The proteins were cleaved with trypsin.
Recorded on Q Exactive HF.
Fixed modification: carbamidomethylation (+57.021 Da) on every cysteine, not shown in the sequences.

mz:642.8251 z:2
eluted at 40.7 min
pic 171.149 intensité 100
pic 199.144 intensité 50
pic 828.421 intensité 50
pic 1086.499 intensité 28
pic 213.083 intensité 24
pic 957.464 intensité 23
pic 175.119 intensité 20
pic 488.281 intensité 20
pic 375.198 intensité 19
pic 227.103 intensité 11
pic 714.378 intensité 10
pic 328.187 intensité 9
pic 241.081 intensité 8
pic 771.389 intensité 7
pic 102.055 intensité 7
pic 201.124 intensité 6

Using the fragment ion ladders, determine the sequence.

The precursor ion at m/z 642.8251 carries charge 2+, so its neutral mass is 1283.636 Da.

The y ladder begins at 19.018 (water plus a proton) and is read from the C-terminus:
y1 175.119: +156.101 = R
y3 375.198: +200.079 = a gap that may be A + E (this step gives no order)
y4 488.281: +113.083 = L/I
y6 714.378: +226.097 = a gap that may be E + P (this step gives no order)
y(n) 828.421: +114.043 = maybe N, or G + G
y(n) 957.464: +129.043 = E
y(n) 1086.499: +129.035 = E
Between the last y ion and the whole peptide (MH+): 198.14 = maybe V + V

With a proton (1.007) as the starting point, the b ladder from the N-terminus reads:
b2 199.144: +198.137 = maybe V + V
b3 328.187: +129.043 = E

Putting the steps together: <198.137>EE<114.043><226.097>L<200.079>R. This is not a full sequence. Any L could be I.

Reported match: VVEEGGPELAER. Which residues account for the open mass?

198.137 = VV (calculated 198.137)
114.043 = GG (calculated 114.043)
226.097 = PE (calculated 226.095)
200.079 = AE (calculated 200.080)
The peptide's calculated mass is 1283.636 Da.

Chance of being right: 99%
Fragment matches: 102.055 imm. E | 171.149 a2+ | 175.119 y1+ | 199.144 b2+ | 227.103 int PE | 328.187 b3+ | 375.198 y3+ | 488.281 y4+ | 714.378 y6+ | 828.421 y8+ | 957.464 y9+ | 1086.499 y10+